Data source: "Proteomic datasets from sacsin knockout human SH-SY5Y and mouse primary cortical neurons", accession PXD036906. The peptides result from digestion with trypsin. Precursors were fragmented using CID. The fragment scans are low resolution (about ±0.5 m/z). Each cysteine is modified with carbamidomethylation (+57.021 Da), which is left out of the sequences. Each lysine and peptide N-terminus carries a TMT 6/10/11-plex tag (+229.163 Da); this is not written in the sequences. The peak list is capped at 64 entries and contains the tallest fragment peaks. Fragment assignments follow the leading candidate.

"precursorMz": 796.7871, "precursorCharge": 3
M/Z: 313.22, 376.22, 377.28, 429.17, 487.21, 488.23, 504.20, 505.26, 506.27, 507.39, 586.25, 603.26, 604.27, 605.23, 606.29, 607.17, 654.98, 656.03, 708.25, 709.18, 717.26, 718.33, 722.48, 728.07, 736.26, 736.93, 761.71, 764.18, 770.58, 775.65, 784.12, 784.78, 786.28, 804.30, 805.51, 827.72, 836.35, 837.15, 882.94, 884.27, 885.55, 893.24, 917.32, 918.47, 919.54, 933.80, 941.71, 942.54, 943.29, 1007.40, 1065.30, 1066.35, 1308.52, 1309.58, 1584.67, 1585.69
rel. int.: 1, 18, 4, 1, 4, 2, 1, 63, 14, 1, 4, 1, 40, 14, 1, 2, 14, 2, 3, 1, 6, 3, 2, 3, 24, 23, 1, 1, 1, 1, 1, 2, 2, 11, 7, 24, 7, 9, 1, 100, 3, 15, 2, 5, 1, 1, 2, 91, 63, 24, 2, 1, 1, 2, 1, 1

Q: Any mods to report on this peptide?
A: The answer is no.

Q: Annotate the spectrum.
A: 376.22 y1 | 505.26 y2 | 604.27 y3 | 717.26 y4 | 804.30 y5 | 917.32 y6 | 708.25 b4 | 918.47 b6 | 654.98 b9^2 | 836.35 b12^2 | 893.24 b13^2 | 942.54 b14^2 | 1007.40 b15^2 | 487.21 y2-H2O | 586.25 y3-H2O | 884.27 b13-H2O^2 | 736.26 b10^2 or y10^2 | 377.28 y1 iso1 | 506.27 y2 iso1 | 709.18 b4 iso1 | 718.33 y4 iso1 | 919.54 b6 iso1

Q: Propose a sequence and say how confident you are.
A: LTYTPIFNEYISLVEK
Certainty: 0.99